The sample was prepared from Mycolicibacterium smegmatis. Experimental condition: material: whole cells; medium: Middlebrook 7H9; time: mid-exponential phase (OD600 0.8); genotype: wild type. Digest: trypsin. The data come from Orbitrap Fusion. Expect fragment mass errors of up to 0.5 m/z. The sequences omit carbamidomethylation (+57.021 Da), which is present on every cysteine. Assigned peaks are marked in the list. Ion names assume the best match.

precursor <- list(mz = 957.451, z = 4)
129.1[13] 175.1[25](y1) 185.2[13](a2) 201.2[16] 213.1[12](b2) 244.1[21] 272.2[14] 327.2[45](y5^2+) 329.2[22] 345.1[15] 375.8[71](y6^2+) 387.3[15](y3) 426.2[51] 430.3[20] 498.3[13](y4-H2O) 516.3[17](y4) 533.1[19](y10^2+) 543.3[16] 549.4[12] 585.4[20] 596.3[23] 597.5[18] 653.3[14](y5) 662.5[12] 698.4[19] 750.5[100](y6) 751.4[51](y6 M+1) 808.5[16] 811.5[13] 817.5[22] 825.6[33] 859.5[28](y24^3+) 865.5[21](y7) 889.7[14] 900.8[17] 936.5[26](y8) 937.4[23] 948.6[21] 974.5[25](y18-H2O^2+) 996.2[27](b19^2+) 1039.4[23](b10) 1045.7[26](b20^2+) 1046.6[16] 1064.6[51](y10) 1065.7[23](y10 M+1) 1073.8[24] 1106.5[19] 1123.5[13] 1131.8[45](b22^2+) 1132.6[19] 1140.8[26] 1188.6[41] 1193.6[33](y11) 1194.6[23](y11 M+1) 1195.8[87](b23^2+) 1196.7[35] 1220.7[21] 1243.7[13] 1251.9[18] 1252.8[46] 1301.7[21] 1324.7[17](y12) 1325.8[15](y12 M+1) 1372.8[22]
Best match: VITHEDGTEGVLSDGDHVEVGDQLMEGAADPHEVLR (secure)
Molecular formula: C160H252N46O61S
Calculated mass: 3825.7752 Da
Share of listed intensity explained: 52%
Bond coverage: 17 of 35
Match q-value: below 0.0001
Order not fixed by the main ion series: V1-I2, T3-G10, V11-L12, S13-E19, G21-D22, G27-A28, V34-L35